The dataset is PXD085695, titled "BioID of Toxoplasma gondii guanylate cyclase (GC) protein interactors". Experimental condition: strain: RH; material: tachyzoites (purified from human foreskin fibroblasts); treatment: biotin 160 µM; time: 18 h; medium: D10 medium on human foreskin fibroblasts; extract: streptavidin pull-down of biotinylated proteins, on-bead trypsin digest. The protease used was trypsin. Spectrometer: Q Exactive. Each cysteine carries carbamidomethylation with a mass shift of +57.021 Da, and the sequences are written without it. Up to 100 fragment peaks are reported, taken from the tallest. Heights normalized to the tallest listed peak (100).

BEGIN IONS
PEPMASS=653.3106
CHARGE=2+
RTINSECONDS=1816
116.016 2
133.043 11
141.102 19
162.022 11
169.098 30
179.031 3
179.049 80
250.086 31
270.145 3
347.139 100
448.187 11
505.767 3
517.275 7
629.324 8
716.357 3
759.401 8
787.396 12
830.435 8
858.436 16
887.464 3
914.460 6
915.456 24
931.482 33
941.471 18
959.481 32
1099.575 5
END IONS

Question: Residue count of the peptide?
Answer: Number of residues: 12.

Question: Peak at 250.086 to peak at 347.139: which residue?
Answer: Between the peaks lies a gap of 97.053, matching proline (P), for which the residue mass is 97.053.

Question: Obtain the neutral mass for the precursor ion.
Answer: 1304.607 Da, obtained as 2 × (m/z − 1.00728).

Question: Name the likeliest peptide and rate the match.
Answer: RETLESAATPAC (confident)

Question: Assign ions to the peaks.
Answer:
347.14  y3
179.05  y1
931.48  a9
959.48  b9
250.09  y2
169.10  int. PA
141.10  int. PA-28
941.47  b9-18
858.44  b8
787.40  b7
448.19  y4
133.04  immonium C(cam)
759.40  a7
830.44  a8
629.32  b5
270.15  int. ATP
716.36  b6